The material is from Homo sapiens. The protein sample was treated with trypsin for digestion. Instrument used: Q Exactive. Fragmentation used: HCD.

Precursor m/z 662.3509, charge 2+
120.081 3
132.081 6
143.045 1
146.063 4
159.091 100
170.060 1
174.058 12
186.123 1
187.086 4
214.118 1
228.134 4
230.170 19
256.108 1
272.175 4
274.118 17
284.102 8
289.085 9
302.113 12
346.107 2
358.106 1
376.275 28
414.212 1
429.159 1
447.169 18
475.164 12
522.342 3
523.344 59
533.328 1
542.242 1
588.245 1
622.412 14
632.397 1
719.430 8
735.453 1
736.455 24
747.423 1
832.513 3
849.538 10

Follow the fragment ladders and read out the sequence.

The precursor appears at m/z 662.3509 with charge 2+; its neutral mass is 1322.687 Da.

Stepping through the y ions from the C-terminus, beginning from water plus a proton (19.018):
y1 376.275: +357.257 = K(+229.16)
y2 523.344: +147.069 = F
y3 622.412: +99.068 = V
y4 736.455: +114.043 = N
y5 849.538: +113.083 = L/I
Taking the last y ion from MH+ leaves 474.16 = an unread stretch

Beginning at a proton (1.007), read the b ions from the N-terminus:
b1 174.058: +173.051 = M with the terminal +42.01
b2 289.085: +115.027 = D
b3 475.164: +186.079 = W
b4 588.245: +113.081 = L/I

The peptide in the match is [Acetyl]-MDWLNVFK[TMT6plex], at 1322.690 Da by calculation. The mass differences alone cannot distinguish L from I.

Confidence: 0.99
Explained peaks: [(159.091, "W immonium"), (523.344, "y2"), (376.275, "y1"), (736.455, "y4"), (230.170, "intact tag"), (447.169, "a3"), (274.118, "DW-CO internal"), (622.412, "y3"), (174.058, "b1"), (475.164, "b3"), (302.113, "DW internal"), (849.538, "y5"), (289.085, "b2"), (719.430, "y4-NH3"), (146.063, "a1"), (228.134, "LN internal"), (120.081, "F immonium"), (832.513, "y5-NH3"), (186.123, "NV-CO internal"), (414.212, "WLN internal"), (588.245, "b4"), (214.118, "NV internal")]